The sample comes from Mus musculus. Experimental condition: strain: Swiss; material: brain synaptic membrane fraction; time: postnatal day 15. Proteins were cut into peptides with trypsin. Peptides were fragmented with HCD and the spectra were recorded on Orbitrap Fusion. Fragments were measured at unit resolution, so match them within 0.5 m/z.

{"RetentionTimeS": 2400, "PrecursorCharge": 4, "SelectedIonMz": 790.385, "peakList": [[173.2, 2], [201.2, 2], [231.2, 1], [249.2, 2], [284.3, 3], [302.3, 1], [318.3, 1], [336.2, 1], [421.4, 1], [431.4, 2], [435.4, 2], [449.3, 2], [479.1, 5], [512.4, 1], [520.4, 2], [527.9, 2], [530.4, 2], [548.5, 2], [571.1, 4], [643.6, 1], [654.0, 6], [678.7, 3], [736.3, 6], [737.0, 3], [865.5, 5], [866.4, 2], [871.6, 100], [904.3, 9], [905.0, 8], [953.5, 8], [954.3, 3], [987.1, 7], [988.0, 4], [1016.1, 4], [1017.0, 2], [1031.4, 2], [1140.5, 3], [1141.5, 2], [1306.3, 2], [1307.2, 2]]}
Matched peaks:
- 479.1: y8^2+
- 1140.5: y10
- 1306.3: y25^2+
- 904.3: y26^3+
- 953.5: y27^3+
- 987.1: y28^3+
- 1016.1: y29^3+
- 284.3: b3-H2O
- 431.4: b4-H2O
- 1141.5: y10 isotope
Candidate: LSTFVPYQDRGGQEPAGAGSPSPPEDRNTK (prob. 0.90)
Mods: none | Molecular formula: C135H208N40O48 | Theoretical neutral mass: 3157.5065 Da | Explained intensity: 21% | Cleavages seen: 7 of 29 | Taxon: Mus musculus | Neutral mass: 3157.511 Da | Residues the ladder does not order: P6-S20, P21-S22, P23-K30